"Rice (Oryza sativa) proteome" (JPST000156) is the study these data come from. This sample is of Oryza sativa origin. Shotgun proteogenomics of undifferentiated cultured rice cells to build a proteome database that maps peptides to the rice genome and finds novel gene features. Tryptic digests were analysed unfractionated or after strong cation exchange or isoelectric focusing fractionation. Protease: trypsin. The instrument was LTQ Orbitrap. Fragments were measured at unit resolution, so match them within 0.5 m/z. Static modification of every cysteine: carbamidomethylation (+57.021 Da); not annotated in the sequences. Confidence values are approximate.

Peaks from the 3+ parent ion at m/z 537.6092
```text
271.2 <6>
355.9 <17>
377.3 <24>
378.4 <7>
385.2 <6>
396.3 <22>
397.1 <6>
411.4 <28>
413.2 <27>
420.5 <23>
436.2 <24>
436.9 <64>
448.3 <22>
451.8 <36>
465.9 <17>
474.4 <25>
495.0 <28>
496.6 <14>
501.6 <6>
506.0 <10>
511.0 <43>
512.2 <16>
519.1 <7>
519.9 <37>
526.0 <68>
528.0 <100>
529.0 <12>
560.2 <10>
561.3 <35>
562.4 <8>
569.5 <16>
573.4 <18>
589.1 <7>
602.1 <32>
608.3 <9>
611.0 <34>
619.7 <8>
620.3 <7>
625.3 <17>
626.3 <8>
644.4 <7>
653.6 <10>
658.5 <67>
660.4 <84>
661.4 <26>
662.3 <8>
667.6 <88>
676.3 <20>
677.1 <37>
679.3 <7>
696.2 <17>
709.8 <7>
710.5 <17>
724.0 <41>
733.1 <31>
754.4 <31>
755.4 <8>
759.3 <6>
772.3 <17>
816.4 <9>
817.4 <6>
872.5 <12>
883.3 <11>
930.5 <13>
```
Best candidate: EEGRGNEEHVTLIK, probability 0.99
Mods: none; Chemical formula: C67H111N21O25; Calculated mass: 1609.8060 Da; Error: -0.1 ppm; Matched intensity: 24%; Bonds covered: 8 of 13; From protein: 14-3-3-like protein GF14-C (GF14C, Q6ZKC0); Neutral mass: 1609.806 Da; Order not fixed by the main ion series: G3-E7
Fragment matches:
724.0 → b13-H2O 2+
677.1 → y12 2+
519.9 → b9 2+
611.0 → b11-H2O 2+
733.1 → b13 2+
474.4 → y4
420.5 → y7 2+
676.3 → b12 2+
573.4 → y5
710.5 → y6
625.3 → b6-H2O
772.3 → b7
569.5 → b10 2+
883.3 → b8-H2O
626.3 → b6-H2O 13C
619.7 → b11 2+